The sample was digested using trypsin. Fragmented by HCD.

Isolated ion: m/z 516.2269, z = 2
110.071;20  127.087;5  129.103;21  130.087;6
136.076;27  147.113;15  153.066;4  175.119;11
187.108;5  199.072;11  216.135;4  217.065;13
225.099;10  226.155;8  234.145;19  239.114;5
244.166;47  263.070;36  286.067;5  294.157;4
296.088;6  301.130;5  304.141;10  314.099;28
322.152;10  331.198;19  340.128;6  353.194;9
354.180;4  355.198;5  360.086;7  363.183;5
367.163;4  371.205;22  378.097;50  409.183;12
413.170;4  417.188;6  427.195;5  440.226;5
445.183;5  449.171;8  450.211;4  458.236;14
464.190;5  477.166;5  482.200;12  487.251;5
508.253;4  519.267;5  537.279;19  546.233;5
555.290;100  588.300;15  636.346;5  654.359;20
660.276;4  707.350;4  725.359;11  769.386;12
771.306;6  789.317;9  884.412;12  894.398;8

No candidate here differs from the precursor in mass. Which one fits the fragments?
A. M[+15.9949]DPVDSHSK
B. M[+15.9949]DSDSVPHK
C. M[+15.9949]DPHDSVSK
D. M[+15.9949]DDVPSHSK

D
Ion types: b and y; matched: 7 for A, 4 for B, 5 for C and 11 for D.

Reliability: near certain, 99%
Assignments: Imm-H (110.071); y1-18 (129.103); y1-17 (130.087); y1 (147.113); b2-64 (199.072); y2-18 (216.135); internal SH (225.099); y2 (234.145); b2 (263.070); internal PSH-18 (304.141); b3-64 (314.099); internal PSH (322.152); y3-18 (353.194); y3-17 (354.180); b3-18 (360.086); y3 (371.205); b3 (378.097); internal PSHS (409.183); b4-64 (413.170); y4-18 (440.226); a4 (449.171); y4 (458.236); b4 (477.166); y5-18 (537.279); y5 (555.290); y6-18 (636.346); y6 (654.359); y7 (769.386); y8 (884.412)